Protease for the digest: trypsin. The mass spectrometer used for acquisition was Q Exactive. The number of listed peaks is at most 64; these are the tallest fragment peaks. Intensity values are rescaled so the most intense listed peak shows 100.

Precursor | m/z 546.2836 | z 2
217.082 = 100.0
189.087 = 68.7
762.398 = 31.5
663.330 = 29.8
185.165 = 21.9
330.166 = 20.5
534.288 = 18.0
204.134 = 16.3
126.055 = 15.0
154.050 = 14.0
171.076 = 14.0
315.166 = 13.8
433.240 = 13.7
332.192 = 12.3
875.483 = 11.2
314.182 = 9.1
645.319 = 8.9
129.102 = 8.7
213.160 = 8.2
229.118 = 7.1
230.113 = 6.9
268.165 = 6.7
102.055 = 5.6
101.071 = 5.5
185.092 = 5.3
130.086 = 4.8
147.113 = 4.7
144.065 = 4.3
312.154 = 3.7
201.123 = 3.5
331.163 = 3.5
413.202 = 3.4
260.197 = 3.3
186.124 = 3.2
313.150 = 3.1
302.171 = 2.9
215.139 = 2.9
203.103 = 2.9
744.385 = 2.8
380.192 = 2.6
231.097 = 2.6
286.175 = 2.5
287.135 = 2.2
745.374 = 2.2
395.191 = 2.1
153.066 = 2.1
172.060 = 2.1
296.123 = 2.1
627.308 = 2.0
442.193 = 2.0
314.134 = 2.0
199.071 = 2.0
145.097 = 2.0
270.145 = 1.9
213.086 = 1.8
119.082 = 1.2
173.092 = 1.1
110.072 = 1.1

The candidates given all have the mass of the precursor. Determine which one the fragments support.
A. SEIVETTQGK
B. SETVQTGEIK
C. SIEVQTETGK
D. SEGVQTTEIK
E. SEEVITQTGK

Answer: A
Compare the matched b and y ions: 10 for A, 4 for B, 6 for C, 4 for D and 6 for E.

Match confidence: 99%
Ions assigned: 101.071: Imm-Q; 102.055: Imm-E; 129.102: y1-H2O; 130.086: y1-NH3; 147.113: y1; 185.092: internal-TT-H2O; 185.165: internal-IV-CO; 186.124: y2-H2O; 189.087: a2; 199.071: b2-H2O; 201.123: internal-VE-CO; 203.103: internal-TT; 204.134: y2; 213.086: internal-ET-H2O; 213.160: internal-IV; 217.082: b2; 229.118: internal-VE; 230.113: internal-TQ; 231.097: internal-ET; 287.135: internal-TQG; 302.171: a3; 312.154: b3-H2O; 313.150: internal-TTQ-H2O; 314.182: y3-H2O; 315.166: y3-NH3; 330.166: b3; 331.163: internal-TTQ; 332.192: y3; 433.240: y4; 534.288: y5; 645.319: y6-H2O; 663.330: y6; 744.385: y7-H2O; 745.374: y7-NH3; 762.398: y7; 875.483: y8